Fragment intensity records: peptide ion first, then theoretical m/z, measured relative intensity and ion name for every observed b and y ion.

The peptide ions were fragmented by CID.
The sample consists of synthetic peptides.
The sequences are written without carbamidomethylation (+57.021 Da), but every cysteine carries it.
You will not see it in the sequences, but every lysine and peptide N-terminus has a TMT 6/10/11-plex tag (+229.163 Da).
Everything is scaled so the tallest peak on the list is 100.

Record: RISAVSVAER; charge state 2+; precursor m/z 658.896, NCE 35
304.162 5 y_2
330.687 3 y_6(2+)
375.199 6 y_3
378.750 5 b_5(2+)
386.271 33 b_1
409.722 1 y_8(2+)
422.266 14 b_6(2+)
466.264 5 y_9(2+)
471.800 23 b_7(2+)
474.267 9 y_4
499.355 7 b_2
507.319 28 b_8(2+)
561.299 15 y_5
571.840 72 b_9(2+)
586.387 11 b_3
731.405 15 y_7
756.493 14 b_5
818.437 33 y_8
843.525 16 b_6
931.521 90 y_9
942.593 23 b_7
1013.630 27 b_8
1142.673 100 b_9

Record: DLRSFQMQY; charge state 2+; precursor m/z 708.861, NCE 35
310.140 2 y_2
345.197 21 b_1
351.211 2 b_4(2+)
424.745 3 b_5(2+)
441.180 2 y_3
458.281 2 b_2
480.224 3 y_7(2+)
488.774 16 b_6(2+)
536.766 1 y_8(2+)
554.295 16 b_7(2+)
614.382 5 b_3
618.324 100 b_8(2+)
701.414 9 b_4
803.339 1 y_6
848.483 4 b_5
959.440 16 y_7
976.541 8 b_6
1072.524 32 y_8
1107.582 8 b_7
1235.640 1 b_8

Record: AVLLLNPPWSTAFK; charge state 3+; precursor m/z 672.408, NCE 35
376.276 16 y_1
513.360 2 b_3
523.344 55 y_2
533.300 4 y_7(2+)
581.827 100 y_8(2+)
594.381 12 y_3
626.444 6 b_4
638.848 11 y_9(2+)
695.429 11 y_4
739.528 36 b_5
782.461 6 y_5
853.571 72 b_6
950.624 3 b_7
1065.593 4 y_7
1162.646 2 y_8

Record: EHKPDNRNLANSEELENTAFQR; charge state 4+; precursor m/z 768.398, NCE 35
248.639 2 b_2(2+)
303.178 2 y_2
359.213 3 b_1
427.268 8 b_3(2+)
433.212 2 y_7(2+)
450.246 8 y_3
483.937 3 b_8(3+)
496.272 2 b_2
521.283 10 y_4
533.308 32 b_5(2+)
545.311 2 b_10(3+)
583.325 6 b_11(3+)
590.330 2 b_6(2+)
612.336 6 b_12(3+)
618.796 2 y_10(2+)
622.331 9 y_5
655.350 29 b_13(3+)
662.312 1 y_11(2+)
668.380 1 b_7(2+)
669.328 1 y_17(3+)
698.364 69 b_14(3+)
707.670 1 y_18(3+)
719.334 7 y_12(2+)
725.402 14 b_8(2+)
736.374 100 y_6
779.073 30 b_16(3+)
811.394 4 y_14(2+)
817.462 27 b_10(2+)
850.770 9 b_18(3+)
853.530 4 b_3
859.107 3 y_20(3+)
865.416 19 y_7
868.416 5 y_15(2+)
874.484 12 b_11(2+)
904.793 5 y_21(3+)
918.000 3 b_12(2+)
923.472 6 b_20(3+)
966.158 12 b_21(3+)
978.500 9 y_8
982.521 8 b_13(2+)
1003.488 26 y_17(2+)
1047.042 19 b_14(2+)
1065.609 4 b_5
1103.584 7 b_15(2+)
1107.543 5 y_9
1109.528 8 y_19(2+)
1168.106 5 b_16(2+)
1225.127 1 b_17(2+)
1236.585 1 y_10

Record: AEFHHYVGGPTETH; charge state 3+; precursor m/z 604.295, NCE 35
257.124 13 y_2
301.207 10 b_1
357.692 4 b_4(2+)
386.167 1 y_3
426.222 73 b_5(2+)
430.250 20 b_2
487.215 1 y_4
507.753 69 b_6(2+)
549.254 38 y_10(2+)
557.288 72 b_7(2+)
577.318 11 b_3
584.267 17 y_5
585.798 15 b_8(2+)
614.309 9 b_9(2+)
641.289 10 y_6
662.835 3 b_10(2+)
691.318 24 y_12(2+)
698.310 52 y_7
713.359 9 b_11(2+)
714.377 100 b_4
755.839 5 y_13(2+)
777.881 74 b_12(2+)
797.379 68 y_8
828.404 52 b_13(2+)
851.436 7 b_5
960.442 40 y_9
1014.500 4 b_6
1097.501 3 y_10
1113.568 5 b_7
1170.589 2 b_8
1227.611 2 b_9

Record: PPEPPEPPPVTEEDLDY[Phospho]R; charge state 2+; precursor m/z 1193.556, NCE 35
418.149 26 y_2
533.176 2 y_3
553.318 92 b_3
646.260 22 y_4
650.371 5 b_4
658.774 3 y_10(2+)
707.300 2 y_11(2+)
747.424 2 b_5
755.827 1 y_12(2+)
761.287 8 y_5
820.348 1 y_13(2+)
876.466 100 b_6
890.329 5 y_6
917.401 5 y_15(2+)
973.519 7 b_7
1019.372 4 y_7
1030.448 3 y_17(2+)
1070.572 6 b_8
1120.419 14 y_8
1167.625 8 b_9
1219.488 2 y_9
1266.693 8 b_10
1316.541 11 y_10
1367.741 3 b_11
1413.593 31 y_11
1496.783 4 b_12
1510.646 58 y_12
1625.826 5 b_13
1639.689 4 y_13
1736.741 24 y_14
1740.853 15 b_14
1833.794 29 y_15
1853.937 7 b_15
1962.837 2 y_16
1968.964 14 b_16

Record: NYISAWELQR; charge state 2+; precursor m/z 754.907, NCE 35
303.178 4 y_2
344.213 48 b_1
416.262 56 y_3
507.276 78 b_2
545.304 13 y_4
620.361 68 b_3
707.393 44 b_4
731.383 28 y_5
778.430 67 b_5
802.421 24 y_6
889.453 98 y_7
964.509 44 b_6
1002.537 69 y_8
1093.552 100 b_7
1165.600 48 y_9
1206.636 30 b_8
1334.694 29 b_9

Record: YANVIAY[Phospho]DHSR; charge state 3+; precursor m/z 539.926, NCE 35
175.119 4 y_1
200.109 2 y_3(2+)
262.151 4 y_2
379.137 8 y_5(2+)
393.234 12 b_1
399.210 7 y_3
414.655 38 y_6(2+)
464.271 3 b_2
471.197 33 y_7(2+)
514.237 19 y_4
577.753 3 y_9(2+)
578.314 37 b_3
613.272 2 y_10(2+)
677.382 100 b_4
678.813 40 b_9(2+)
722.329 3 b_10(2+)
757.266 34 y_5
790.466 18 b_5
828.304 88 y_6
861.503 4 b_6
941.388 11 y_7
1219.560 1 b_8

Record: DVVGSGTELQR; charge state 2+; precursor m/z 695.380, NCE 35
303.178 4 y_2
345.197 100 b_1
416.262 83 y_3
444.266 72 b_2
543.334 74 b_3
545.304 7 y_4
600.355 28 b_4
646.352 5 y_5
687.387 19 b_5
703.373 12 y_6
744.409 18 b_6
790.405 22 y_7
845.457 20 b_7
847.427 97 y_8
946.495 94 y_9
974.499 86 b_8
1045.564 69 y_10
1087.583 32 b_9
1215.642 31 b_10